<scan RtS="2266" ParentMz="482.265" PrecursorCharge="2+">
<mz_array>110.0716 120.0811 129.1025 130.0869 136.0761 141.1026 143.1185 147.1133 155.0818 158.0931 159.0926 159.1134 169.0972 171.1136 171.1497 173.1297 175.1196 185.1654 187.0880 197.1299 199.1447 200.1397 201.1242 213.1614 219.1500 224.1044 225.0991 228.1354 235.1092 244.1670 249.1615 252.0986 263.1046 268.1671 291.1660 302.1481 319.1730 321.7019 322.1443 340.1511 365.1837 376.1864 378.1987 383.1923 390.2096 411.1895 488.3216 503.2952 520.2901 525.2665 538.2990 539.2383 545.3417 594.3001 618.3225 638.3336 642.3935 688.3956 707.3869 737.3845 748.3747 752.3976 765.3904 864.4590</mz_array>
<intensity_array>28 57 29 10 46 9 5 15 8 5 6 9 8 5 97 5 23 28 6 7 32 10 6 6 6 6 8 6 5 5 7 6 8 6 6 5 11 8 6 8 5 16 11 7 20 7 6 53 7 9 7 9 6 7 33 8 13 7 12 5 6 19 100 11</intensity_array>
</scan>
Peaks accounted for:
175.1196 y1
319.1730 y3
390.2096 y4
503.2952 y5
618.3225 y6
765.3904 y7
864.4590 y8
199.1447 b2
158.0931 y1-17
302.1481 y3-17
171.1497 a2
235.1092 internal FD-28
263.1046 internal FD
376.1864 internal FDL
120.0811 immonium F
Putative peptide: VVFDLAGSR
Certainty: firm
Modified residues: none
Formula: C43H70N12O13
Calculated mass: 962.5185 Da
Matched intensity: 50%
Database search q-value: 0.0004

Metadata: Digest: trypsin. Fragmentation type: HCD.